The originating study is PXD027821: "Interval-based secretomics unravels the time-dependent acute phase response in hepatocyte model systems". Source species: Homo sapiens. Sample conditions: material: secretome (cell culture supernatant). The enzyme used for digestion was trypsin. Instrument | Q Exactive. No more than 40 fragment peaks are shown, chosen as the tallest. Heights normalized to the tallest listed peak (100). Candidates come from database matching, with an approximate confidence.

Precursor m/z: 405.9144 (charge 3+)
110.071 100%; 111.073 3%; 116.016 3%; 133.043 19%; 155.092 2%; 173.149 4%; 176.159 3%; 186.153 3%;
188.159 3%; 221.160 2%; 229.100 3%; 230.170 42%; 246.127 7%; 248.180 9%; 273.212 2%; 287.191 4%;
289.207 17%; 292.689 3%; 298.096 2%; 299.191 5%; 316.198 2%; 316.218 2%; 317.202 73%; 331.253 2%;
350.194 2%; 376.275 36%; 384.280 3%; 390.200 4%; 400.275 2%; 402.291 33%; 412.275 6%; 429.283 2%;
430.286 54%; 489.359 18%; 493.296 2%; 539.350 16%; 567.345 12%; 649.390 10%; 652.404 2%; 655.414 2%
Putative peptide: [+229.1629]-SIHAMAK[+229.1629]
Confidence: 80%
Alternatives: none found
Observed mass: 1214.721 Da
Matched peaks:
ion	m/z
Imm-H	110.07
Imm-H M+1	111.07
cleaved tag	230.17
a1	289.21
b1	317.20
y1	376.28
a2	402.29
b2-H2O	412.28
b2	430.29
a3	539.35
b3	567.35
y4	649.39